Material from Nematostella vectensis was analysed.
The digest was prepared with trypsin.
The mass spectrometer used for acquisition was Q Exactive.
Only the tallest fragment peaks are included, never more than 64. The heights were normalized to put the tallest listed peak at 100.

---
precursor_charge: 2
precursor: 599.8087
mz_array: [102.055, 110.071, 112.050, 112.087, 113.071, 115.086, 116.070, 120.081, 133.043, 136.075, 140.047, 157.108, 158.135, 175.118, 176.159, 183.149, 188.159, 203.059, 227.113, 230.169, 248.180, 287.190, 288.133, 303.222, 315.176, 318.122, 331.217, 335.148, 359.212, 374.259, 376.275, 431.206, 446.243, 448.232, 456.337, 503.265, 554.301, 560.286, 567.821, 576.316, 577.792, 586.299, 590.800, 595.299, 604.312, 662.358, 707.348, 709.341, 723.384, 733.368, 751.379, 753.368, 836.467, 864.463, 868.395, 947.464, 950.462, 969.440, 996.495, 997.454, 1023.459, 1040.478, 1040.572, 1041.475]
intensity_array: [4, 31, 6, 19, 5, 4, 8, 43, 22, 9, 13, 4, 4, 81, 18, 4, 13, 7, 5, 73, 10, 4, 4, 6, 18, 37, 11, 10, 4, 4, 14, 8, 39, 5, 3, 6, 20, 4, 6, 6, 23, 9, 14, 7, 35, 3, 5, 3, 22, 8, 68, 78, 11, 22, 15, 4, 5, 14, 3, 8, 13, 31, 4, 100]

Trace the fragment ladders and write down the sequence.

At charge 2+, a precursor m/z of 599.8087 gives a neutral mass of 1197.603 Da.

y series (read from the C-terminus; start 19.018, water plus a proton):
y1 175.118: +156.100 = R
y2 335.148: +160.030 = C(+57.02)
y3 448.232: +113.084 = L/I
y4 595.299: +147.067 = F
y6 753.368: +158.069 = a gap that fits A + S, or G + T (order open)
y7 868.395: +115.027 = D
From the last y ion to the intact peptide (MH+): 330.22 = T with the terminal +229.16

The b series goes from the N-terminus, and its starting value is a proton (1.007):
b1 331.217: +330.210 = T with the terminal +229.16
b2 446.243: +115.026 = D
b3 503.265: +57.022 = G
b4 604.312: +101.047 = T
b5 751.379: +147.067 = F
b6 864.463: +113.084 = L/I
Remaining mass between the last b ion and MH+ - H2O: 316.14 = a gap that fits C(+57.02) + R (order open)

Match = [+229.1629]-TDGTFIC[+57.0215]R, mass (calc.) = 1197.601 Da. The mass differences alone cannot distinguish L from I.

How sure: high, 99%
Peaks accounted for: 112.087: immonium R-NH3; 120.081: immonium F; 133.043: immonium C(cam); 157.108: y1-H2O; 175.118: y1; 230.169: cleaved tag; 303.222: a1; 318.122: y2-NH3; 331.217: b1; 335.148: y2; 431.206: y3-NH3; 446.243: b2; 448.232: y3; 503.265: b3; 576.316: a4; 586.299: b4-H2O; 590.800: p-H2O++; 595.299: y4; 604.312: b4; 723.384: a5; 733.368: b5-H2O; 751.379: b5; 753.368: y6; 836.467: a6; 864.463: b6; 868.395: y7